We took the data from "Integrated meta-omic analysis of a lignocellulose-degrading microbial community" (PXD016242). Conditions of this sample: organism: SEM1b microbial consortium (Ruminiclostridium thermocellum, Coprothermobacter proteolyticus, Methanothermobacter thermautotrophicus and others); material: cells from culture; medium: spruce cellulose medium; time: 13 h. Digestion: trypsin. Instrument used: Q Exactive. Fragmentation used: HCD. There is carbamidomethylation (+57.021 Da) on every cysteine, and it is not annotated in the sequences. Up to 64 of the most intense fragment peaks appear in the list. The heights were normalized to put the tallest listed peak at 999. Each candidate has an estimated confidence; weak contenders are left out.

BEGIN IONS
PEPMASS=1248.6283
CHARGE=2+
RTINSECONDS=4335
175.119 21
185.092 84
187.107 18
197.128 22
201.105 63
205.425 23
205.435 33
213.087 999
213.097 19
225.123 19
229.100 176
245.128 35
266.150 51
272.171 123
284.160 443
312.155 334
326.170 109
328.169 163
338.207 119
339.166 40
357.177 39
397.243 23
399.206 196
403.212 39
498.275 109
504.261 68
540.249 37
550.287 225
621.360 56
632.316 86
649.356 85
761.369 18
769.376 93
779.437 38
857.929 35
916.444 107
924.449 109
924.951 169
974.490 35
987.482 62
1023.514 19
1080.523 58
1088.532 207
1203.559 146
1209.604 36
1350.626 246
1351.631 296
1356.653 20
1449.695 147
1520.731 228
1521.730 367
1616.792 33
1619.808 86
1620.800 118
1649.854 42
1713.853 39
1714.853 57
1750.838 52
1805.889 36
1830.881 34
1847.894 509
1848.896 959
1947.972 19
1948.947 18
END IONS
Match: (-17.03)-QILPDVPMVAVFDTAFHQTMPR, probability 99%
Mods: cyclisation to pyroglutamate on the N-terminus | Explained intensity: 69% | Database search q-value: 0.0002 | Protein's organism: Acetivibrio thermocellus | Neutral mass: 2495.242 Da
Ion assignments:
y(1): 175.119
a(2): 197.128
b(2): 225.123
y(2): 272.171
int. PDV: 312.155
int. LPD: 326.170
int. VPM: 328.169
b(3): 338.207
int. PMVA: 399.206
y(3): 403.212
int. PMVAV: 498.275
y(4): 504.261
int. PDVPM: 540.249
b(5): 550.287
a(6): 621.360
y(5): 632.316
b(6): 649.356
y(6): 769.376
y(7): 916.444
y(16)²⁺: 924.449
y(16)²⁺ M+1: 924.951
y(8): 987.482
y(9): 1088.532
y(10): 1203.559
y(11): 1350.626
y(11) M+1: 1351.631
y(12): 1449.695
y(13): 1520.731
y(13) M+1: 1521.730
y(14): 1619.808
y(14) M+1: 1620.800
y(15): 1750.838
y(16)-NH3: 1830.881
y(16): 1847.894
y(16) M+1: 1848.896